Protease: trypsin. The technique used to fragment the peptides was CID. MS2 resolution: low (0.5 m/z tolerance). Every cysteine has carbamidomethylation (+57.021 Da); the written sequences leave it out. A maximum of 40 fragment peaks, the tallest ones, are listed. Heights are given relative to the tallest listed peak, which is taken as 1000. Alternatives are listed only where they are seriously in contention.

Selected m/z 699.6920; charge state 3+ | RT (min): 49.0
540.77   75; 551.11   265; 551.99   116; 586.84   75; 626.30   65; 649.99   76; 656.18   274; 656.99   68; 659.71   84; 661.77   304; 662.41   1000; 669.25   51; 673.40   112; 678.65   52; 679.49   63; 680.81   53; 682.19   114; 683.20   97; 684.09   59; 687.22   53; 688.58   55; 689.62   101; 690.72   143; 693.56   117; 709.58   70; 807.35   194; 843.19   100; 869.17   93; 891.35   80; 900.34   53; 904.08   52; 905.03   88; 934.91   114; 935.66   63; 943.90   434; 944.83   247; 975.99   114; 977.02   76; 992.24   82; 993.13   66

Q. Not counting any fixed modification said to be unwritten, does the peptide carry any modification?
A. No, nothing to report.

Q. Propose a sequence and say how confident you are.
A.
  LPSDASLYGLGENTQPHGIK - almost certain

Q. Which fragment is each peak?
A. 551.11: y5 | 679.49: y6 | 540.77: y10^2 | 807.35: y15^2 | 843.19: y16^2 | 943.90: y18^2 | 659.71: b13^2 | 975.99: b19^2 | 662.41: y19^3 or y6-NH3 | 551.99: y5+i

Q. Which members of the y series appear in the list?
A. y5, y6, y10, y15, y16 and y18.

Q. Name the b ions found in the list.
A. b13 and b19.